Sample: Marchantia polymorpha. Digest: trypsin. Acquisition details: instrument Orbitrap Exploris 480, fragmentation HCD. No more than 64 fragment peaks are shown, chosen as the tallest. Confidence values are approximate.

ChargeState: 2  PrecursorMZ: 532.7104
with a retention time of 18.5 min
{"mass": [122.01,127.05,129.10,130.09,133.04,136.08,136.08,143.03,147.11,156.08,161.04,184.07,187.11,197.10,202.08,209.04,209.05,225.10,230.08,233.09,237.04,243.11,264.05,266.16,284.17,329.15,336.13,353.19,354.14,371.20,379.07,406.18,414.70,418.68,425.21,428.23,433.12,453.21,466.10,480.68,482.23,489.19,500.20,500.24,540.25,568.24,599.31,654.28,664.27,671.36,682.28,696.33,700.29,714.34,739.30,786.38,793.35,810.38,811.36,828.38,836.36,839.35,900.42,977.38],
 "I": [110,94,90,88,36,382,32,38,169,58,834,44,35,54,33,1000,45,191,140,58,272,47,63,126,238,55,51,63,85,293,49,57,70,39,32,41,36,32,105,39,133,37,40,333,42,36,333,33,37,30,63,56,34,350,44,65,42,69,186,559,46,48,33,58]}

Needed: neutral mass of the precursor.
1063.406 Da, which is the difference m/z − 1.00728 multiplied by 2.

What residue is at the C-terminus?
Lysine, symbol K.

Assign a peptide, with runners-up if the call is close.
SC(+45.99)NDVESHK (0.99)

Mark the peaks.
y1	147.11
y2	284.17
y3	371.20
y4	500.24
y5	599.31
y6	714.34
y7	828.38
y7^2	414.70
y8	977.38
y8^2	489.19
b2	237.04
b4	466.10
y1-H2O	129.10
y1-NH3	130.09
y2-H2O	266.16
y3-H2O	353.19
y4-H2O	482.23
y6-H2O	696.33
y7-H2O	810.38
y7-NH3	811.36
y7-NH3^2	406.18
y8-NH3^2	480.68
a2	209.04
internal-SH-CO	197.10
internal-ND-CO	202.08
internal-SH	225.10
internal-ND	230.08
internal-C(+45.99)N	264.05
internal-NDV	329.15
internal-ESH-H2O	336.13
internal-ESH	354.14
internal-C(+45.99)ND	379.07
internal-VESH	453.21

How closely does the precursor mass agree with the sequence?
The calculated m/z is 532.7104, so the error is 0.0 ppm.

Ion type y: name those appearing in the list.
y1, y2, y3, y4, y5, y6, y7 and y8.